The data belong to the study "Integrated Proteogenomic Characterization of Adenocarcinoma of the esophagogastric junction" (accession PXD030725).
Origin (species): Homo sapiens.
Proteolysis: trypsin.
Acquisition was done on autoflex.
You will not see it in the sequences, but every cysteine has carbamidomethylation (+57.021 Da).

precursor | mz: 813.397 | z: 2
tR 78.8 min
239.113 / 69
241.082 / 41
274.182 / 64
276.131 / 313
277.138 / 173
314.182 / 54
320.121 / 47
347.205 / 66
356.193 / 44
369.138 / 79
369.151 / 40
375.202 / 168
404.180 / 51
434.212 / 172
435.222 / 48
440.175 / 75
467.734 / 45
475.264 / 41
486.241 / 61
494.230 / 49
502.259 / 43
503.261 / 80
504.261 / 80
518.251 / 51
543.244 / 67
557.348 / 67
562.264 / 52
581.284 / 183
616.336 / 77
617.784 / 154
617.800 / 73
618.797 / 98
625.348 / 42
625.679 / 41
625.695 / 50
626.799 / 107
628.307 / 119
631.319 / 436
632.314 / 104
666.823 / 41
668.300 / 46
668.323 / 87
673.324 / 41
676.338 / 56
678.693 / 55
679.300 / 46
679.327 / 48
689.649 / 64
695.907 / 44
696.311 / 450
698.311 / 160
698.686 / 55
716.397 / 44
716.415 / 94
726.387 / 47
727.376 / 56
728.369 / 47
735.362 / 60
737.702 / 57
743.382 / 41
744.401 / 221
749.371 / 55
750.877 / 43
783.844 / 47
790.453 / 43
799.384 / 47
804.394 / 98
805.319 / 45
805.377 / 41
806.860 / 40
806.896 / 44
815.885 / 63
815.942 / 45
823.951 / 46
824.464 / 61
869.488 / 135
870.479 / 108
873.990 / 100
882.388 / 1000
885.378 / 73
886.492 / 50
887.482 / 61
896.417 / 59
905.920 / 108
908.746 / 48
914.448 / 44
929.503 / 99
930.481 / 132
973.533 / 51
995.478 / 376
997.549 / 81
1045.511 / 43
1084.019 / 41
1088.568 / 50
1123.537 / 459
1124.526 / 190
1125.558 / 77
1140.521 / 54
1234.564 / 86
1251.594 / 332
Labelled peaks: 434.212 = y3 +CVR; 581.284 = y4 +F; 696.311 = y5 +D; 882.388 = y6 +W; 995.478 = y7 +L; 1123.537 = y8 +Q; 562.264 = y8^2; 1251.594 = y9 +Q; 749.371 = y11^2 +FV; 276.131 = b3 +GAF; 375.202 = b4 +V; 503.261 = b5 +Q; 631.319 = b6 +Q; 744.401 = b7 +L; 930.481 = b8 +W; 1045.511 = b9 +D; 1234.564 = y9-NH3; 617.784 = y9-NH3^2; 666.823 = y10-H2O^2; 486.241 = b5-NH3; 726.387 = b7-H2O; 727.376 = b7-NH3; 347.205 = a4; 475.264 = a5; 804.394 = p-H2O^2; 356.193 = int VQQ
Suggested sequence: GAFVQQLWDFCVR
Posterior probability: 0.99
Competing matches: nothing close
Modifications: only the fixed ones | Calculated mass: 1624.7820 Da | Matched intensity: 51% | Cleavages seen: 9 of 12 | From protein: Dual oxidase 2 (DUOX2, Q9NRD8) | Measured neutral mass: 1624.779 Da | Order not fixed by the main ion series: G1-A2, C11-R13